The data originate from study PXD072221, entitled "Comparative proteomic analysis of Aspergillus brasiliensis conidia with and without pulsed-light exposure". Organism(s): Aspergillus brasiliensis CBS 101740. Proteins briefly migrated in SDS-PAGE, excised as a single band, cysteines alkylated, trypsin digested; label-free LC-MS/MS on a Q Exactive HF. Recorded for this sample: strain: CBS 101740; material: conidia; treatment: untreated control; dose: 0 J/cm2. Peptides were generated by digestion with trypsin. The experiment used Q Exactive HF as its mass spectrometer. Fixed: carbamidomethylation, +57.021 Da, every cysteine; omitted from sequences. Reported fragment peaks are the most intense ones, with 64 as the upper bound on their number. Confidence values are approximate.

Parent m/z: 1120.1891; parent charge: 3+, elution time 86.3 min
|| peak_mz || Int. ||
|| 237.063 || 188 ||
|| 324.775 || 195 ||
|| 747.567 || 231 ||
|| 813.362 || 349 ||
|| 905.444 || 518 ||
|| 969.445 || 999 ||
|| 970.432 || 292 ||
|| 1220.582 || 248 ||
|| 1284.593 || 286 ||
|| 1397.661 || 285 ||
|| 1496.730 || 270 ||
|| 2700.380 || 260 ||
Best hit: EKM[Oxidation]DLIDLDEDTIDAEVLDSLGVTM[Oxidation]ENFR [0.60]; alternatively another sequence or form [0.40]
Peak assignments:
m/z 813.362: y6
m/z 905.444: y8-CH4SO
m/z 969.445: y8
m/z 1220.582: y11-CH4SO
m/z 1284.593: y11
m/z 1397.661: y12
m/z 1496.730: y13